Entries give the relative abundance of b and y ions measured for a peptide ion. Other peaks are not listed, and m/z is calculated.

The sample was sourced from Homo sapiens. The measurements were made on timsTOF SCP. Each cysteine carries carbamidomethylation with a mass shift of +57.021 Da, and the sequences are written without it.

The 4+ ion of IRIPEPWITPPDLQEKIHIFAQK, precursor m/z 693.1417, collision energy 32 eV
```
270.192  59 [b2],
305.190  46 [b5²⁺],
346.208  58 [y3],
353.716  80 [b6²⁺],
383.277  96 [b3],
446.756  95 [b7²⁺],
492.803  75 [y8²⁺],
493.277  65 [y4],
503.298  49 [b8²⁺],
553.821  44 [b9²⁺],
606.361  25 [y5],
609.372  18 [b5],
677.896  54 [y11²⁺],
706.425  44 [b6],
743.420  51 [y6],
783.936  53 [y13²⁺],
832.462  100 [y14²⁺],
882.986  52 [y15²⁺],
892.504  51 [b7],
893.480  30 [b15²⁺],
939.528  36 [y16²⁺],
1005.588  8 [b8],
1106.636  34 [b9],
1113.641  38 [y9]
```

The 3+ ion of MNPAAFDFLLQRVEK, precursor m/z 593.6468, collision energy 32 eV
```
516.814  86 [y8²⁺],
531.325  11 [y4],
647.861  90 [y10²⁺],
659.383  29 [y5],
683.380  100 [y11²⁺],
718.898  89 [y12²⁺],
767.425  65 [y13²⁺],
772.468  54 [y6],
1032.620  48 [y8],
1147.647  58 [y9],
1294.715  13 [y10]
```

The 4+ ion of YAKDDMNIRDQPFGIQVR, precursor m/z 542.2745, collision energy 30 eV
```
235.108  13 [b2],
274.187  34 [y2],
402.246  87 [y3],
478.230  31 [b4],
515.330  38 [y4],
572.352  100 [y5],
593.257  16 [b5],
611.780  27 [b10²⁺],
675.809  49 [b11²⁺],
719.420  22 [y6],
724.297  15 [b6],
787.417  41 [y13²⁺],
816.473  12 [y7],
1350.611  33 [b11]
```

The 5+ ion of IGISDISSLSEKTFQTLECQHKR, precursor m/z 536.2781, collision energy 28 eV
```
303.214  11 [y2],
371.229  27 [b4],
440.273  65 [y3],
485.748  74 [y7²⁺],
486.256  45 [b5],
536.272  100 [y8²⁺],
599.340  98 [b6],
673.835  78 [y10²⁺],
686.372  55 [b7],
724.359  84 [y11²⁺],
728.362  38 [y5],
788.407  44 [y12²⁺],
852.928  15 [y13²⁺],
857.405  25 [y6]
```

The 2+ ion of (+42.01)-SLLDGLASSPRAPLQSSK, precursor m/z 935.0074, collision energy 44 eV
```
243.134  63 [b2],
321.177  92 [y3],
356.218  37 [b3],
449.235  67 [y4],
471.245  100 [b4],
528.266  89 [b5],
562.320  8 [y5],
641.350  24 [b6],
659.372  68 [y6],
712.388  53 [b7],
730.409  64 [y7],
983.563  37 [y9],
1228.664  49 [y12]
```

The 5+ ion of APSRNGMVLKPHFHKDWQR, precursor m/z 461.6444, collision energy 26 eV
```
292.151  38 [b6²⁺],
303.178  83 [y2],
407.205  22 [b8²⁺],
435.222  50 [y6²⁺],
489.257  100 [y3],
508.757  68 [y7²⁺],
577.286  54 [y8²⁺],
604.284  40 [y4],
625.812  47 [y9²⁺],
689.860  58 [y10²⁺],
714.335  20 [b7],
732.379  32 [y5],
746.402  20 [y11²⁺],
869.438  47 [y6],
1016.506  27 [y7]
```